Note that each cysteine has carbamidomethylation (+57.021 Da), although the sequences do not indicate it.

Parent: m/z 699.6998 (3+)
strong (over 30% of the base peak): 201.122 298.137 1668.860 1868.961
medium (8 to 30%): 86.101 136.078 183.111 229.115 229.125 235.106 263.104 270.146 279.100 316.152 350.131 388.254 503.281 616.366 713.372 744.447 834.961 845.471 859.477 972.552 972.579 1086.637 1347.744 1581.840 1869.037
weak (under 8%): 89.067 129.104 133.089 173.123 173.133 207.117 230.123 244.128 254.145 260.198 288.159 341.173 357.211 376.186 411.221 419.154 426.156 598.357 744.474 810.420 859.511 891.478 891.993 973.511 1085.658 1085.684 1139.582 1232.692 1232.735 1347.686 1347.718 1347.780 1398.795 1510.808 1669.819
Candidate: DLSLSAYDFLIDKIDQIK
Confidence: confident, 99%
Mods: none | Calculated monoisotopic mass: 2096.1041 Da | Error: -12.7 ppm | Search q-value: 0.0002 | Residues whose order the peaks leave open: D1-L2, I17-K18
Assignments:
a2 201.122
y14 1668.860
b3-H2O 298.137
y7 859.477
b3 316.152
b2 229.115
y16 1869.037
y14++ 834.961
y4 503.281
y11 1347.744
y13 1581.840
y5 616.366
AY internal 235.106
YD internal 279.100
immonium Y 136.078
DF internal 263.104
y8 972.579
y3 388.254
y12 1510.808
y2 260.198
b4-H2O 411.221
y6 744.474
DK internal 244.128
DFL internal 376.186
y10 1232.735
y1-H2O 129.104
y15++ 891.478
IDK internal 357.211
a3 288.159
y5-H2O 598.357
y9 1085.658

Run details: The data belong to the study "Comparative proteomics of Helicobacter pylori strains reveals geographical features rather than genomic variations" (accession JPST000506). Recorded for this sample: organism: Helicobacter pylori. Proteins were digested with trypsin.